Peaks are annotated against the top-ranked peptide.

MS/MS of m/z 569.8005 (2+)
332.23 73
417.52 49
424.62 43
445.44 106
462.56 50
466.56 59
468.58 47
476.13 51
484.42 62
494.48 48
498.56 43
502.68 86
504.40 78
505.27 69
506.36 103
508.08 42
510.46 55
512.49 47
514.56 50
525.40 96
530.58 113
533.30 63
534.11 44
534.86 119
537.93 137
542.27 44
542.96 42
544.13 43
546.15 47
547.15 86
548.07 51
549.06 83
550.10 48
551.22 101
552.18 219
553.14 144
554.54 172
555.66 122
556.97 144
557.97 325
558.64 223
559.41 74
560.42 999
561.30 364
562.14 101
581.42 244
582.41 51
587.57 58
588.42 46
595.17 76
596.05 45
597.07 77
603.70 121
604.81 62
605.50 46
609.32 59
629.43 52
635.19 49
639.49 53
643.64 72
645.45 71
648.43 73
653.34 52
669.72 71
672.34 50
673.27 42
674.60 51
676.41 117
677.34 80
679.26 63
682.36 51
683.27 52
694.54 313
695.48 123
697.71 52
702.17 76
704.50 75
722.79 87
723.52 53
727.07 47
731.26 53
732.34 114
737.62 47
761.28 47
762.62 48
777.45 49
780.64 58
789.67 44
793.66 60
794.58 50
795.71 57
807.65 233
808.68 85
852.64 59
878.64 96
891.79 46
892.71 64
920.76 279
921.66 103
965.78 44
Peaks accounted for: y4 (581.42), y5 (694.54), y6 (807.65), y7 (920.76), b3 (332.23), b4 (445.44), b5 (558.64), y5-H2O (676.41), parent-H2O^2 (560.42), y4 13C (582.41), y5 13C (695.48), y6 13C (808.68), y7 13C (921.66)
Assignment: AM[Oxidation]LLLDQYR - almost certain
Modifications: oxidation on M2
Monoisotopic mass: 1137.5852 Da
Precursor mass error: +1.1 ppm
Explained intensity: 31%
Backbone bonds with an ion: 4 of 8
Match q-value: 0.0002
Neutral mass: 1137.586 Da
Order not shown by the fragments: A1-M2, D6-R9

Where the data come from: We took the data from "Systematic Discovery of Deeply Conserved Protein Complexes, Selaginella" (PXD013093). The sample was obtained from Selaginella moellendorffii. The sample: run type: fraction series; material: green tissue; extract: native protein extract, size exclusion chromatography; fraction: SEC fraction 12. Enzyme: trypsin. Acquisition instrument: Orbitrap Fusion Lumos. Fragment m/z values are accurate only to about 0.5.